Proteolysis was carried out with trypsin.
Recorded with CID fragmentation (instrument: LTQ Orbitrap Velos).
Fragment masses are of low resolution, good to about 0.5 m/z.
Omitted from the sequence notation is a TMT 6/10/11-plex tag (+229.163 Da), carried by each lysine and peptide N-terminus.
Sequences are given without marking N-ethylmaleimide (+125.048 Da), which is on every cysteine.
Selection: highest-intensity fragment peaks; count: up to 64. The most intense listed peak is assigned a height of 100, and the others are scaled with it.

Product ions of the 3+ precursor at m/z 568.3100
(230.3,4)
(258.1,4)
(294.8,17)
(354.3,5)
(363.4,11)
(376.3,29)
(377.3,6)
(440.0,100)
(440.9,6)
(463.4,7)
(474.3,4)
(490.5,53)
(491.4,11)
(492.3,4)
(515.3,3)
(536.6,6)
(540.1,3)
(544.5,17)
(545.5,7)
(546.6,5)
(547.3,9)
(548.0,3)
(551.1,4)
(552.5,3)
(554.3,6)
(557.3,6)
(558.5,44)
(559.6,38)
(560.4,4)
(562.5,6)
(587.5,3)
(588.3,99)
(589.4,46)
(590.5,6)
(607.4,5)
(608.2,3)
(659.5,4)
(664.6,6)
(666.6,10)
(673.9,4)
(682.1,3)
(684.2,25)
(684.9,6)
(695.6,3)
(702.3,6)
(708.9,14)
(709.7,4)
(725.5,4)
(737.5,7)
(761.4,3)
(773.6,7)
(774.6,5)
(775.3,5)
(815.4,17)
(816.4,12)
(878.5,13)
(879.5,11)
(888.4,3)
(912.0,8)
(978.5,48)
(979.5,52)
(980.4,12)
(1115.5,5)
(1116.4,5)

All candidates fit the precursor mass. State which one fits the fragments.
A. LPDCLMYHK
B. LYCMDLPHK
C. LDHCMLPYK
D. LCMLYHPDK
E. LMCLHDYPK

D: LCMLYHPDK. Matched b and y ions: 3 for A, 3 for B, 4 for C, 13 for D and 6 for E.

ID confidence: 98%
Ions assigned: 376.3 = y1+; 588.3 = y3+; 294.8 = y3++; 725.5 = y4+; 363.4 = y4++; 888.4 = y5+; 702.3 = b3+; 815.4 = b4+; 978.5 = b5+; 1115.5 = b6+; 558.5 = b6++; 474.3 = y2-NH3+; 377.3 = y1+ isotope; 589.4 = y3+ isotope